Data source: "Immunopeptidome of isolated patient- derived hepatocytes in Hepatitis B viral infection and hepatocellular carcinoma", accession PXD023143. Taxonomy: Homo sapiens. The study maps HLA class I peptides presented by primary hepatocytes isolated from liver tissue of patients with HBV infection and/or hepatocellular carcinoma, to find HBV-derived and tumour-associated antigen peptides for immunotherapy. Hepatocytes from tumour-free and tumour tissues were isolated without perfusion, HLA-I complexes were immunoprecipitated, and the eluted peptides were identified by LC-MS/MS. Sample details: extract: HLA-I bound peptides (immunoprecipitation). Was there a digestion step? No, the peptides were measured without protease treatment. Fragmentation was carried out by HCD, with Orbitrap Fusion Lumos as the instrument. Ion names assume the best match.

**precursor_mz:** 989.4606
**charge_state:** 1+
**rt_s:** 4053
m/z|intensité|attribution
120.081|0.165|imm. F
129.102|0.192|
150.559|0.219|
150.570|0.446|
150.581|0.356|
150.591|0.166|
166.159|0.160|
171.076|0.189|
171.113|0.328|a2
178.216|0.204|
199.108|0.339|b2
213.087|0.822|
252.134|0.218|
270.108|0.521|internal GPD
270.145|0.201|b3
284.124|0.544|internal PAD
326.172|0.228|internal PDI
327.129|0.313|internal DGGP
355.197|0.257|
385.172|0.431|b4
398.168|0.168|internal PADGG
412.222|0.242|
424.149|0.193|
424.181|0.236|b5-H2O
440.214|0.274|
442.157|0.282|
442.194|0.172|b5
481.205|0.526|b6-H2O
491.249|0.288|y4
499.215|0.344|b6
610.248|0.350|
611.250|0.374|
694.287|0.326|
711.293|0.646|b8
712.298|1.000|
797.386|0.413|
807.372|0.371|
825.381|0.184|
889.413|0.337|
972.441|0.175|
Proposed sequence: TPADGGPDIF
Conf.: 99%
PTMs: none; Elemental formula: C44H64N10O16; Monoisotopic mass: 988.4502 Da; Cleavages seen: 6 of 9; Species: Homo sapiens; Order not fixed by the main ion series: T1-P2, P7-D8, I9-F10